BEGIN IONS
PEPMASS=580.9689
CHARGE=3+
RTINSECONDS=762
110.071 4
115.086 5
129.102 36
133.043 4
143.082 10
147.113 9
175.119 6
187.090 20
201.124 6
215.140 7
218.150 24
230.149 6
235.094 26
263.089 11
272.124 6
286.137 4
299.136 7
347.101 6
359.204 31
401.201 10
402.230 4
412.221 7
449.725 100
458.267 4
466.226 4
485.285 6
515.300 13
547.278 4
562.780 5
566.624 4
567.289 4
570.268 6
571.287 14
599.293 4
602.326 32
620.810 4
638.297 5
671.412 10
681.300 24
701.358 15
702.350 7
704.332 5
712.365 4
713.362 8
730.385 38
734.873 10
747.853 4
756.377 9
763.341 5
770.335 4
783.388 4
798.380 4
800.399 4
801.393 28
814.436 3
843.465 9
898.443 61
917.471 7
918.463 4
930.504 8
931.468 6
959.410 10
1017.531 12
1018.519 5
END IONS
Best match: GIQLADGGWLIPSNDGK 0.90
PTMs: none | Monoisotopic mass: 1739.8842 Da | Bond coverage: 4 of 16 | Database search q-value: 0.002 | Organism: Homo sapiens
Annotated peaks: y1-H2O 129.102, y1 147.113, y12-H2O(2+) 620.810, b8 712.365, y14-NH3(2+) 713.362, y7 730.385, y8 843.465, b9 898.443

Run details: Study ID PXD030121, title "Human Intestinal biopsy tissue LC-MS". Organism: Homo sapiens. Proteolysis: trypsin. MS/MS on Orbitrap Exploris 480, fragmentation by HCD.